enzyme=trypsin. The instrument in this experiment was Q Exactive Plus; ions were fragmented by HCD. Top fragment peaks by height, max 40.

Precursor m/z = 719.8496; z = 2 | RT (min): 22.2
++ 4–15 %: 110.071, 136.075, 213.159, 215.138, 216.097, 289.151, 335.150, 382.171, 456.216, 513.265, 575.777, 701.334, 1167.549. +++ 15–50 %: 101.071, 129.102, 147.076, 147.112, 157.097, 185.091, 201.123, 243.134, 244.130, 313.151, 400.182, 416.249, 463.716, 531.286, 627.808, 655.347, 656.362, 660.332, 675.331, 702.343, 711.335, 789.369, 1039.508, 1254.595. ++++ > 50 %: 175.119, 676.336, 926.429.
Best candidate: SPSQLHEEQVER (confident, 99%)
PTMs: none; Calculated mass: 1437.6848 Da; Share of listed intensity explained: 64%; Backbone bonds with an ion: 8 of 11; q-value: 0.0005; Measured neutral mass: 1437.685 Da; Stretches of unproven order: S3-Q4, Q9-E11
Annotated peaks:
| m/z | ion |
|---|---|
| 101.071 | imm. Q |
| 110.071 | imm. H |
| 157.097 | a2 |
| 175.119 | y1 |
| 185.091 | b2 |
| 216.097 | internal SQ |
| 244.130 | a3 |
| 313.151 | internal PSQ |
| 382.171 | b4-H2O |
| 400.182 | b4 |
| 463.716 | y7(2+) |
| 513.265 | b5 |
| 531.286 | y4 |
| 575.777 | y9-NH3(2+) |
| 627.808 | y10(2+) |
| 660.332 | y5 |
| 676.336 | y11(2+) |
| 711.335 | p-NH3(2+) |
| 789.369 | y6 |
| 926.429 | y7 |
| 1039.508 | y8 |
| 1254.595 | y10 |